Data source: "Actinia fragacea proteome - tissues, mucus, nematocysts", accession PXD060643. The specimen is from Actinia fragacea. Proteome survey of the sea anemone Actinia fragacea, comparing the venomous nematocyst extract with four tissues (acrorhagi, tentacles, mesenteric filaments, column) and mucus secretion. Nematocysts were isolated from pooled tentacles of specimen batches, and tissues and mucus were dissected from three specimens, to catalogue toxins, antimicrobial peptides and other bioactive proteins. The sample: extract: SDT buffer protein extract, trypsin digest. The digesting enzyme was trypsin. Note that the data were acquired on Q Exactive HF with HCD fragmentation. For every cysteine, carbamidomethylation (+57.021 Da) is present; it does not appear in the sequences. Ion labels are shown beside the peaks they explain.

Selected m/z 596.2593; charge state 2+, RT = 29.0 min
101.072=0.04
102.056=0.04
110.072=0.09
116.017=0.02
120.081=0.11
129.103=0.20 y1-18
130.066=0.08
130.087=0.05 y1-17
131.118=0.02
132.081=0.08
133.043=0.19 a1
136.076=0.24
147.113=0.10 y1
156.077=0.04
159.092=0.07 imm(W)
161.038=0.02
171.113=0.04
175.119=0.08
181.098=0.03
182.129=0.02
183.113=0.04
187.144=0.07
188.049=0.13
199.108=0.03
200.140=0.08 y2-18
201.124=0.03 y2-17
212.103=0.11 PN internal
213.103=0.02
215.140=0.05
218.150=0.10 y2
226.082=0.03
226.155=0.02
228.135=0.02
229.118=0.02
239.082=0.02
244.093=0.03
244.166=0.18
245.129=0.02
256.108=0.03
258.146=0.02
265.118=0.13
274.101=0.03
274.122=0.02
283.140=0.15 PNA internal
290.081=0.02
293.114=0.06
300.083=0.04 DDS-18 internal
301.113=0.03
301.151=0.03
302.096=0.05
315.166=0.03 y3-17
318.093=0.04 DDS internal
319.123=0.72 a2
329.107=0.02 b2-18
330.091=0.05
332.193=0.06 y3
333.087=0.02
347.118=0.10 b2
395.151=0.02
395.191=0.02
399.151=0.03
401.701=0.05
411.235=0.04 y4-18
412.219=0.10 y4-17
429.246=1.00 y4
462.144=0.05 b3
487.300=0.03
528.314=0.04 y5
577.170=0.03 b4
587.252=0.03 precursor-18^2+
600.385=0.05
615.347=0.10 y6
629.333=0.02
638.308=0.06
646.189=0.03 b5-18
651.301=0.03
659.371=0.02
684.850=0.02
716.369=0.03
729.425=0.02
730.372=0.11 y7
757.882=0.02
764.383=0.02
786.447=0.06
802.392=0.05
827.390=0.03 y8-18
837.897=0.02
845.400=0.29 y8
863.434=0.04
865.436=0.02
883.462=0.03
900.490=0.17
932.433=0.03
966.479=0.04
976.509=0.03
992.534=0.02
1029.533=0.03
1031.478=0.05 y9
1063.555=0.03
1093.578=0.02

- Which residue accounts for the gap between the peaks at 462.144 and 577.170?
  A residue mass of 115.027, that of aspartate (D), matches the observed gap of 115.026.

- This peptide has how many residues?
  Residue count: 10.

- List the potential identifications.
  CWDDSVPNAK
Probability correct: 0.99

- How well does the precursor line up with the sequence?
  The error is +1.2 ppm, given a calculated m/z of 596.2586.